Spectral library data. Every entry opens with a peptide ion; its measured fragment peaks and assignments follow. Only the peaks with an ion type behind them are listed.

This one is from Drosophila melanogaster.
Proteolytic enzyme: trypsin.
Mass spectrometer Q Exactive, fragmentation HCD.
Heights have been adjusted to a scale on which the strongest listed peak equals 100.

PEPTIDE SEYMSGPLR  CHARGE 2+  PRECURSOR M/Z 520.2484
102.0559 8 imm. E
104.0533 7 imm. M
112.0876 4 imm. R-NH3
127.0871 3 int. GP-CO
136.0761 100 imm. Y
155.0821 6 int. GP
158.0930 5 y(1)-NH3
175.1195 31 y(1)
183.1501 8 int. PL-CO
189.0874 57 a(2)
199.0711 3 b(2)-H2O
211.1441 6 int. PL
217.0826 47 b(2)
242.1133 10 int. SGP
268.1662 3 int. GPL
368.2299 13 y(3)-NH3
380.1449 8 b(3)
385.2570 5 y(3)
425.2527 8 y(4)-NH3
442.2781 19 y(4)
511.3040 2 y(5)-H2O
512.2836 6 y(5)-NH3
529.3105 66 y(5)
642.3384 2 y(6)-H2O
643.3267 4 y(6)-NH3
660.3522 41 y(6)
806.3962 3 y(7)-NH3
823.4173 38 y(7)
Match probability: 99%

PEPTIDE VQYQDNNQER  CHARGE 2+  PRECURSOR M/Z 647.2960
136.0763 62 imm. Y
175.1190 59 y(1)
211.1076 44 b(2)-NH3
228.1340 79 b(2)
292.1300 19 int. QY
643.2856 16 y(5)-NH3
660.3063 69 y(5)
775.3297 65 y(6)
885.3716 16 y(7)-H2O
886.3694 32 y(7)-NH3
903.3881 32 y(7)
1066.4515 100 y(8)
1177.4709 16 y(9)-NH3
Match probability: 99%

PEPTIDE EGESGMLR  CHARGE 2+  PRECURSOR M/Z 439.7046
102.0553 52 a(1)
104.0530 15 imm. M
112.0873 11 imm. R-NH3
158.0926 22 y(1)-NH3
159.0764 17 a(2)
169.0607 35 b(2)-H2O
175.1189 100 y(1)
187.0717 13 b(2)
271.1747 21 y(2)-NH3
276.1009 10 int. SGM
288.2031 29 y(2)
298.1034 9 b(3)-H2O
419.2436 15 y(3)
459.2366 6 y(4)-NH3
476.2644 51 y(4)
545.2884 5 y(5)-H2O
563.2960 50 y(5)
674.3293 8 y(6)-H2O
692.3461 7 y(6)
749.3593 9 y(7)
Match probability: 99%

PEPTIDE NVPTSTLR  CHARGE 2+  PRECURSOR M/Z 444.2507
112.0876 4 imm. R-NH3
158.0927 7 y(1)-NH3
175.1191 34 y(1)
186.1238 100 a(2)
214.1188 7 b(2)
268.1301 7 int. PTS-H2O
271.1771 8 y(2)-NH3
286.1419 3 int. PTS
288.2043 4 y(2)
337.6949 5 y(6) 2+
387.1861 5 int. PTST
476.2838 21 y(4)
559.3214 4 y(5)-H2O
577.3309 39 y(5)
656.3722 9 y(6)-H2O
674.3842 76 y(6)
Match probability: 99%